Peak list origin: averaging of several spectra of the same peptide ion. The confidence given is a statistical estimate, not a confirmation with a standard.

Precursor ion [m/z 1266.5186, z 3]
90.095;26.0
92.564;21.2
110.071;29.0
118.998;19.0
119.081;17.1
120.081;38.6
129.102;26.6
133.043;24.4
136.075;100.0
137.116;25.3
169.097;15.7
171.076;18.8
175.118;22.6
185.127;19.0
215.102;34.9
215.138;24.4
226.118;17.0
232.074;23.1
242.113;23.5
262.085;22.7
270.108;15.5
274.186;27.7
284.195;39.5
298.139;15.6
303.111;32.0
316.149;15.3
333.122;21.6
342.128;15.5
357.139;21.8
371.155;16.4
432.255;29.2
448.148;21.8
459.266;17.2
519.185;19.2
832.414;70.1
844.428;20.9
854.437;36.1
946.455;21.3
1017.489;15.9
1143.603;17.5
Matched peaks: immonium F at 120.081, y(1)-18 at 129.102, immonium C(cam) at 133.043, immonium Y at 136.075, b(2) at 215.102, b(3)-18 at 298.139, internal-C[Carbamidomethyl]AA at 303.111, b(3) at 316.149, internal-TC[Carbamidomethyl]A at 333.122, y(3) at 432.255, internal-DTC[Carbamidomethyl]A at 448.148, y(7) at 832.414, y(8) at 946.455, y(9) at 1017.489
Sequence: VDTC[Carbamidomethyl]AAEFATDTAYMYSTYEEECEANPSTDREK (prob. 0.60)

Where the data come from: Origin (species): Escherichia coli. Tandem mass spectra were obtained by HCD.